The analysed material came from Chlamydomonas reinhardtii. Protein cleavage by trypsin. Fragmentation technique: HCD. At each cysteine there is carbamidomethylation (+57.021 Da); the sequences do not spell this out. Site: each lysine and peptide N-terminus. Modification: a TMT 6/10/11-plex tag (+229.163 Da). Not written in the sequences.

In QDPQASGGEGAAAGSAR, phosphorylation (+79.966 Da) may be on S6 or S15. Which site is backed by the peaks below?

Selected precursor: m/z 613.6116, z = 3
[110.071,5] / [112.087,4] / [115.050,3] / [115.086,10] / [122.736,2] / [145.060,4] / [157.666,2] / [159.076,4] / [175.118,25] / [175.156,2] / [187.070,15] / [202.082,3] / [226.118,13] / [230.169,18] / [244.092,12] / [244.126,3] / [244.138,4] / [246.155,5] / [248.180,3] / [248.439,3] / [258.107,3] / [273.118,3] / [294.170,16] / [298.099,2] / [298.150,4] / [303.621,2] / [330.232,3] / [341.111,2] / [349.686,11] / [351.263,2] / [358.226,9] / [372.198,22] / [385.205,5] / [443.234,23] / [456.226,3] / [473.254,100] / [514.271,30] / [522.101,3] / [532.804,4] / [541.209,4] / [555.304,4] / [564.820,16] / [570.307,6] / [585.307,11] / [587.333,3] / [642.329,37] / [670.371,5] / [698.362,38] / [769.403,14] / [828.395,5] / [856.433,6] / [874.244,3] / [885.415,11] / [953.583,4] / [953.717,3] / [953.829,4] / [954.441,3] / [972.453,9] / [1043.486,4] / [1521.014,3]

The modification lies on S15, hence QDPQASGGEGAAAGS[Phospho]AR. The modification must be on S15, not on S6, to fit y5+ at 541.209 and b6+ at 856.433.

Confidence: 99%
What each peak is:
imm. R-NH3: 112.087
internal GG: 115.050
internal SG: 145.060
internal AS: 159.076
y1+: 175.118
internal GE: 187.070
internal SGG: 202.082
internal PQ: 226.118
cleaved tag: 230.169
internal GGE: 244.092
y2+: 246.155
internal EGA: 258.107
internal ASGG: 273.118
a1+: 330.232
b1+: 358.226
y4-H3PO4+: 372.198
y5-H3PO4+: 443.234
b2-NH3+: 456.226
b2+: 473.254
y6-H3PO4+: 514.271
y5+: 541.209
b3+: 570.307
y7-H3PO4+: 585.307
y8-H3PO4+: 642.329
a4+: 670.371
b4+: 698.362
b5+: 769.403
y10-H3PO4+: 828.395
b6+: 856.433
y11-H3PO4+: 885.415
y12-H3PO4+: 972.453
y13-H3PO4+: 1043.486